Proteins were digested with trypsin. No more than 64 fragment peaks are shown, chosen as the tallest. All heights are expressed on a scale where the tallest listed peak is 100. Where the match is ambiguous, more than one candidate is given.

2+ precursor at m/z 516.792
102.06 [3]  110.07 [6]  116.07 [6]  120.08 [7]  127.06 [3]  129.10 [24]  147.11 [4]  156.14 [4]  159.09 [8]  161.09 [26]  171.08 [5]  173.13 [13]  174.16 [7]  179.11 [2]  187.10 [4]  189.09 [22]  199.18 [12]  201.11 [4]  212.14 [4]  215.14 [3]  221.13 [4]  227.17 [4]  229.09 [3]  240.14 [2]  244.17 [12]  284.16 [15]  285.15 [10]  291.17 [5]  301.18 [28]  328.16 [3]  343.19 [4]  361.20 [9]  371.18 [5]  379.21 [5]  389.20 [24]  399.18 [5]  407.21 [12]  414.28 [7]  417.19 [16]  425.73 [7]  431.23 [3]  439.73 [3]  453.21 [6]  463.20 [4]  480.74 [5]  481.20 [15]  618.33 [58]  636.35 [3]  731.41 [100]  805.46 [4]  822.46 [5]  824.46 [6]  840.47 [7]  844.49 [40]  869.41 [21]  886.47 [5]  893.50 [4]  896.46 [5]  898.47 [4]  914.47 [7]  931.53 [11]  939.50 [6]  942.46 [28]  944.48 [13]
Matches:
1. TSIICTIGPK (99%)
Mods: none
Chemical formula: C45H81N11O14S
Theoretical neutral mass: 1031.5685 Da
Matched intensity: 49%
Order taken from the database: C5-I7
Assignments:
- 147.11: y1
- 161.09: a2
- 171.08: b2-H2O
- 189.09: b2
- 199.18: int. II-CO
- 215.14: int. TI
- 227.17: int. II
- 244.17: y2
- 284.16: b3-H2O
- 301.18: y3
- 431.23: int. IICT
- 618.33: y6
- 731.41: y7
- 844.49: y8
- 886.47: b9
- 931.53: y9